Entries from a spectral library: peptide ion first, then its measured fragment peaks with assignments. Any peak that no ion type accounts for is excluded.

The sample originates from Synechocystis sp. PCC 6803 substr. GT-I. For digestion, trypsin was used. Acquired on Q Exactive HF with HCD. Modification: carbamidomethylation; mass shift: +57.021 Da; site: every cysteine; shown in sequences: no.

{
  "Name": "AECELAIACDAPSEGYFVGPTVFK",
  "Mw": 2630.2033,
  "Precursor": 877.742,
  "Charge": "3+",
  "peak_list": [
  {"mz": 185.092, "intensity": 10, "ion": "internal PS"},
  {"mz": 185.129, "intensity": 6, "ion": "internal LA"},
  {"mz": 201.087, "intensity": 9, "ion": "b2"},
  {"mz": 201.123, "intensity": 7, "ion": "internal TV"},
  {"mz": 232.075, "intensity": 10, "ion": "internal AC"},
  {"mz": 276.065, "intensity": 17, "ion": "internal CD"},
  {"mz": 290.080, "intensity": 17, "ion": "internal EC"},
  {"mz": 294.181, "intensity": 29, "ion": "y2"},
  {"mz": 296.124, "intensity": 12, "ion": "internal PSE-H2O"},
  {"mz": 314.135, "intensity": 10, "ion": "internal PSE"},
  {"mz": 314.171, "intensity": 6, "ion": "internal ELA"},
  {"mz": 347.102, "intensity": 50, "ion": "internal ACD"},
  {"mz": 361.117, "intensity": 12, "ion": "b3"},
  {"mz": 371.156, "intensity": 10, "ion": "internal DAPS"},
  {"mz": 393.250, "intensity": 7, "ion": "y3"},
  {"mz": 403.164, "intensity": 18, "ion": "internal CEL"},
  {"mz": 418.139, "intensity": 15, "ion": "internal ACDA"},
  {"mz": 460.187, "intensity": 6, "ion": "internal IACD"},
  {"mz": 474.202, "intensity": 19, "ion": "internal CELA"},
  {"mz": 490.160, "intensity": 13, "ion": "b4"},
  {"mz": 575.248, "intensity": 6, "ion": "a5"},
  {"mz": 585.232, "intensity": 9, "ion": "b5-H2O"},
  {"mz": 591.351, "intensity": 24, "ion": "y5"},
  {"mz": 603.244, "intensity": 22, "ion": "b5"},
  {"mz": 646.287, "intensity": 8, "ion": "a6"},
  {"mz": 648.372, "intensity": 100, "ion": "y6"},
  {"mz": 656.271, "intensity": 7, "ion": "b6-H2O"},
  {"mz": 674.281, "intensity": 52, "ion": "b6"},
  {"mz": 681.286, "intensity": 10, "ion": "internal PSEGYF"},
  {"mz": 705.358, "intensity": 6, "ion": "y13-H2O 2+"},
  {"mz": 714.363, "intensity": 33, "ion": "y13 2+"},
  {"mz": 747.440, "intensity": 45, "ion": "y7"},
  {"mz": 787.366, "intensity": 30, "ion": "b7"},
  {"mz": 858.403, "intensity": 11, "ion": "b8"},
  {"mz": 894.509, "intensity": 49, "ion": "y8"},
  {"mz": 1057.569, "intensity": 15, "ion": "y9"},
  {"mz": 1114.594, "intensity": 48, "ion": "y10"},
  {"mz": 1133.453, "intensity": 6, "ion": "b10"},
  {"mz": 1204.502, "intensity": 7, "ion": "b11"},
  {"mz": 1243.636, "intensity": 17, "ion": "y11"},
  {"mz": 1330.670, "intensity": 22, "ion": "y12"},
  {"mz": 1409.709, "intensity": 5, "ion": "y13-H2O"},
  {"mz": 1410.712, "intensity": 6, "ion": "y13-H2O M+1"},
  {"mz": 1427.722, "intensity": 83, "ion": "y13"},
  {"mz": 1498.764, "intensity": 8, "ion": "y14"},
  {"mz": 1613.786, "intensity": 8, "ion": "y15"}
]
}
Estimated confidence: high, 99%

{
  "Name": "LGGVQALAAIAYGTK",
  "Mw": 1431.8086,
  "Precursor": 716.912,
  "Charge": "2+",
  "peak_list": [
  {"mz": 101.071, "intensity": 15, "ion": "imm. Q"},
  {"mz": 129.102, "intensity": 47, "ion": "y1-H2O"},
  {"mz": 136.076, "intensity": 16, "ion": "imm. Y"},
  {"mz": 147.113, "intensity": 9, "ion": "y1"},
  {"mz": 157.097, "intensity": 9, "ion": "internal GV"},
  {"mz": 171.113, "intensity": 16, "ion": "b2"},
  {"mz": 200.103, "intensity": 12, "ion": "internal QA"},
  {"mz": 214.119, "intensity": 16, "ion": "internal GGV"},
  {"mz": 228.134, "intensity": 91, "ion": "b3"},
  {"mz": 285.156, "intensity": 19, "ion": "internal GVQ"},
  {"mz": 299.171, "intensity": 9, "ion": "internal VQA"},
  {"mz": 299.208, "intensity": 91, "ion": "a4"},
  {"mz": 305.182, "intensity": 23, "ion": "y3"},
  {"mz": 313.187, "intensity": 9, "ion": "internal QAL"},
  {"mz": 327.202, "intensity": 36, "ion": "b4"},
  {"mz": 342.177, "intensity": 12, "ion": "internal GGVQ"},
  {"mz": 356.193, "intensity": 10, "ion": "internal GVQA"},
  {"mz": 438.233, "intensity": 14, "ion": "b5-NH3"},
  {"mz": 455.261, "intensity": 17, "ion": "b5"},
  {"mz": 468.245, "intensity": 37, "ion": "y4"},
  {"mz": 481.276, "intensity": 11, "ion": "y10-NH3 2+"},
  {"mz": 498.304, "intensity": 10, "ion": "a6"},
  {"mz": 526.299, "intensity": 21, "ion": "b6"},
  {"mz": 539.283, "intensity": 45, "ion": "y5"},
  {"mz": 544.809, "intensity": 23, "ion": "y11-H2O 2+"},
  {"mz": 652.367, "intensity": 30, "ion": "y6"},
  {"mz": 723.403, "intensity": 58, "ion": "y7"},
  {"mz": 794.440, "intensity": 100, "ion": "y8"},
  {"mz": 907.525, "intensity": 86, "ion": "y9"},
  {"mz": 978.562, "intensity": 92, "ion": "y10"},
  {"mz": 1089.598, "intensity": 30, "ion": "y11-NH3"},
  {"mz": 1106.621, "intensity": 70, "ion": "y11"}
]
}
Estimated confidence: high, 99%

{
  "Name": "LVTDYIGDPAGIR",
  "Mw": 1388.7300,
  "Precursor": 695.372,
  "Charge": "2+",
  "peak_list": [
  {"mz": 136.076, "intensity": 40, "ion": "imm. Y"},
  {"mz": 175.119, "intensity": 23, "ion": "y1"},
  {"mz": 185.165, "intensity": 73, "ion": "a2"},
  {"mz": 201.124, "intensity": 16, "ion": "internal VT"},
  {"mz": 213.160, "intensity": 52, "ion": "b2"},
  {"mz": 286.140, "intensity": 5, "ion": "internal IGD"},
  {"mz": 380.145, "intensity": 31, "ion": "internal TDY"},
  {"mz": 429.235, "intensity": 7, "ion": "b4"},
  {"mz": 493.229, "intensity": 8, "ion": "internal TDYI"},
  {"mz": 513.315, "intensity": 100, "ion": "y5"},
  {"mz": 628.342, "intensity": 6, "ion": "y6"},
  {"mz": 685.364, "intensity": 50, "ion": "y7"},
  {"mz": 798.446, "intensity": 39, "ion": "y8"},
  {"mz": 961.510, "intensity": 19, "ion": "y9"},
  {"mz": 1076.536, "intensity": 19, "ion": "y10"},
  {"mz": 1177.583, "intensity": 39, "ion": "y11"}
]
}
Estimated confidence: high, 99%